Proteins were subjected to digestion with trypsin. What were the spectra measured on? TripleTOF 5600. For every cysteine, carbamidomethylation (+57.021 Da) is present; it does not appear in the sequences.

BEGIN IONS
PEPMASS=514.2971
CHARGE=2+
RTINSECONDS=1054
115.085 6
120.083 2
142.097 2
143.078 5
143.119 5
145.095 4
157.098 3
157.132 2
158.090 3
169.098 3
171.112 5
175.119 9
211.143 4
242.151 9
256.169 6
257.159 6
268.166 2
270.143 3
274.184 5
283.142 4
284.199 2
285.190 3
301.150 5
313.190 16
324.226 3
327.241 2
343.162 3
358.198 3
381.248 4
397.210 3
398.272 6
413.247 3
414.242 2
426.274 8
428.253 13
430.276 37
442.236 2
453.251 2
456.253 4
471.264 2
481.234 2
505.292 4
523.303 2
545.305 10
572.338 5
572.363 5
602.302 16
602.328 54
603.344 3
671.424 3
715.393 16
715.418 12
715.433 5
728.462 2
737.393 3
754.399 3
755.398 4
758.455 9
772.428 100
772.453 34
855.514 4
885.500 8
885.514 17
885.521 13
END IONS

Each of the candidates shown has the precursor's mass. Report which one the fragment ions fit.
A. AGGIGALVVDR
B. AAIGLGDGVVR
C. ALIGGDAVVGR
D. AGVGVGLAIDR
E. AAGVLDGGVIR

B, AAIGLGDGVVR. Matched b and y fragment ions: 1 for A, 12 for B, 2 for C, 1 for D and 2 for E.

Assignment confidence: 0.99
Fragment annotation: y1 = 175.119, y2 = 274.184, y4 = 430.276, y5 = 545.305, y6 = 602.328, y7 = 715.418, y8 = 772.428, y9 = 885.514, b3 = 256.169, b4 = 313.190, b5 = 426.274, b9 = 754.399, y1-NH3 = 158.090, y2-NH3 = 257.159, y4-NH3 = 413.247, y8-NH3 = 755.398, a2 = 115.085, precursor-H2O²⁺ = 505.292, internal IG-CO = 143.119, internal GV = 157.098, internal IG = 171.112, internal AIG = 242.151, internal IGL = 284.199, internal GLGD = 343.162